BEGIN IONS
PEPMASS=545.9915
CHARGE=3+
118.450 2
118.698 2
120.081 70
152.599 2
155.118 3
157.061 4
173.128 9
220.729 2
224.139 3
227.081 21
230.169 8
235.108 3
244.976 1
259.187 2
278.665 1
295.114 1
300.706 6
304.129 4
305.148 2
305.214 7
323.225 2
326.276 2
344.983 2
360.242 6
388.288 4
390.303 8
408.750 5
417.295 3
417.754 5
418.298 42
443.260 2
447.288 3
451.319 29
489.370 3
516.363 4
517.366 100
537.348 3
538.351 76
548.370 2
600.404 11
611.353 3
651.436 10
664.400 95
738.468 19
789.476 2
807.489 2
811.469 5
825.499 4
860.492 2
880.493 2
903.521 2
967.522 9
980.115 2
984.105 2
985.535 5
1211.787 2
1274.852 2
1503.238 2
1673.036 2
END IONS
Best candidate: [+304.2071]-LVM[+15.9949]FSSLSK[+304.2071]
Confidence: 0.99
Modified residues: a TMTpro tag on the N-terminus, oxidation on M3 and a TMTpro tag on K9 | Molecular formula: C62[13C]14H128N12[15N]4O20S | Monoisotopic mass: 1634.9563 Da | Mass error: -2.2 ppm | Bond coverage: 8 of 8 | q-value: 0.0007 | Neutral mass: 1634.953 Da
Fragment annotation: F immonium = 120.081; int(FS) = 235.108; tag ion = 305.214; a1 = 390.303; b1 = 418.298; y1 = 451.319; a2 = 489.370; b2 = 517.366; y2 = 538.351; b3-CH4SO = 600.404; y3 = 651.436; b3 = 664.400; y4 = 738.468; y5-H2O = 807.489; b4 = 811.469; y5 = 825.499; b5-H2O = 880.493; b6-H2O = 967.522; b6 = 985.535

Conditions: The protease used was trypsin. The mass spectrometer was Orbitrap Exploris 480. The software merged each recognised isotope cluster into one peak at charge 1.